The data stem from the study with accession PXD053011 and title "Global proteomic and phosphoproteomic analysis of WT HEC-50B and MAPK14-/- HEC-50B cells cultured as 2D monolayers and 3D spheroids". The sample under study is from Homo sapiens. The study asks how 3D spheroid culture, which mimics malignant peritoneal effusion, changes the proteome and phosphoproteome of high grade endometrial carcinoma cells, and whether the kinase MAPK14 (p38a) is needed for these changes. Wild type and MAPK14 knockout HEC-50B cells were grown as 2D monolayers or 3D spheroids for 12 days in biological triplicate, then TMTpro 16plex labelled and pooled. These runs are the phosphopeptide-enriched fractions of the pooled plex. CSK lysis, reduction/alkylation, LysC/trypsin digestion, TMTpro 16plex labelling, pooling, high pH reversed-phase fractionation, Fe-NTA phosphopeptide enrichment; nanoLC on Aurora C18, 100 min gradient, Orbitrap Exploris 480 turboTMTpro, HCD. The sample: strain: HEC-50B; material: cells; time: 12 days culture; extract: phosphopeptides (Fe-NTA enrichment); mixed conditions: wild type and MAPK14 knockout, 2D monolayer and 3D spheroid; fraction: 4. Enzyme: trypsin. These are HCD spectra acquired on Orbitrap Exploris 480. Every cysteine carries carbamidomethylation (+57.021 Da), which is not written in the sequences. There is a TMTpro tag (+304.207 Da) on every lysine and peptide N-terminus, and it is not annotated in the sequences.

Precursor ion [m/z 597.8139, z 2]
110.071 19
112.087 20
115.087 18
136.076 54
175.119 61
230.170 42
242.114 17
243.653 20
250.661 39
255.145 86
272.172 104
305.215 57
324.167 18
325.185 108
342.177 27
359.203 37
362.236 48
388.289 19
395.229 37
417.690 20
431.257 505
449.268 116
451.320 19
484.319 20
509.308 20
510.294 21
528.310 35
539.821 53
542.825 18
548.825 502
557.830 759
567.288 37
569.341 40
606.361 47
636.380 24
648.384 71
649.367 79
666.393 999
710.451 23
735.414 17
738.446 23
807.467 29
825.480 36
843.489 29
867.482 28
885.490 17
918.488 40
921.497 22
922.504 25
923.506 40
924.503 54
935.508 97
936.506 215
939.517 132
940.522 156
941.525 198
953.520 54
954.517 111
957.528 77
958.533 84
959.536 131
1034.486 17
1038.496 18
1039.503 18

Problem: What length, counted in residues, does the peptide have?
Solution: It has 8 residues.

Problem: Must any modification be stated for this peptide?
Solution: Yes (phosphorylation on S2).

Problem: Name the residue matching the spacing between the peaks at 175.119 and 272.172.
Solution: Here the gap is 97.053, a match for proline (P) with its residue mass of 97.053.

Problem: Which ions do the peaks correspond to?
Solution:
imm R-17	112.087
y1	175.119
y2-17	255.145
y2	272.172
tag ion	305.215
y6-17^2	325.185
y3-17	342.177
y3	359.203
b1	362.236
int PPLS	395.229
b2-98	431.257
b3-98	528.310
precursor-98^2	548.825
y5	569.341
y6-18	648.384
y6-17	649.367
y6	666.393
y7-98	735.414
b5-98	738.446
b6-98	825.480

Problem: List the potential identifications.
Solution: GS(+79.97)PPLSPR (secure, 99%)

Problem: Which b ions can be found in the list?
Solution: b1.

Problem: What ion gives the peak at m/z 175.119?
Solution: m/z 175.119 is assigned as y1, that is, the last residue (R), charge 1+.

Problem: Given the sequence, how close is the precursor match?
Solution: The error is +0.2 ppm, given a calculated m/z of 597.8138.

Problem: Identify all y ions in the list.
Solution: y1, y2, y3, y5 and y6.